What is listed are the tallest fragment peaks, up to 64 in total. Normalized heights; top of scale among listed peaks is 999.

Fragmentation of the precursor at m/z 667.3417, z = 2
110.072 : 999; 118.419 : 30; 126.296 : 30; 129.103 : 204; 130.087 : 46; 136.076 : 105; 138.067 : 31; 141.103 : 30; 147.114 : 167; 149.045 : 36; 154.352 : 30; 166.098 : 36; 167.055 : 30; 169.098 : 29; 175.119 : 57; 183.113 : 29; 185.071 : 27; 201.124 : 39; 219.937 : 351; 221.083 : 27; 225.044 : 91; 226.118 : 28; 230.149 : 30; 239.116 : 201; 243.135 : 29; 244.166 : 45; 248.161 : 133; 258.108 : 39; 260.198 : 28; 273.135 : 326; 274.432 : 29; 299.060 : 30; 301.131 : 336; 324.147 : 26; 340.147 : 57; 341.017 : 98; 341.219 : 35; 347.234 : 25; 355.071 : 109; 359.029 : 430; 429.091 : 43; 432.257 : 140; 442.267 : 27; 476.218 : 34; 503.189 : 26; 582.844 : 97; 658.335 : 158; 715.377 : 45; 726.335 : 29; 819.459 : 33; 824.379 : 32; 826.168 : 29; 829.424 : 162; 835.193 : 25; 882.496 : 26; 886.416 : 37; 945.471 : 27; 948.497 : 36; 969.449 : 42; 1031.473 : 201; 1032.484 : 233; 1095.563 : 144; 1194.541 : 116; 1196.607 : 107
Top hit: HTFETGAAATVTK
How sure: 99%
Other contenders: -
Mods: none
Molecular formula: C58H92N16O20
Calculated mass: 1332.6674 Da
Intensity explained: 38%
Bonds covered: 8 of 12
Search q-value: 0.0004
Neutral mass: 1332.669 Da
Order taken from the database: T5-A9
What each peak is: Imm-H (110.072), y1-H2O (129.103), y1-NH3 (130.087), y1 (147.114), y2-H2O (230.149), b2 (239.116), y2 (248.161), y3 (347.234), prec-H2O^2 (658.335), b7-H2O (726.335), y9 (819.459), b9 (886.416), y10 (948.497), b10-H2O (969.449), y11 (1095.563), y12 (1196.607)

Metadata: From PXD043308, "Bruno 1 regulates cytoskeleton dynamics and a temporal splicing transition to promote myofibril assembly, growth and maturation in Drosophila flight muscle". organism=Drosophila melanogaster. The sample: material: flight muscle. The proteins underwent trypsin digestion. Instrument: Q Exactive HF, HCD.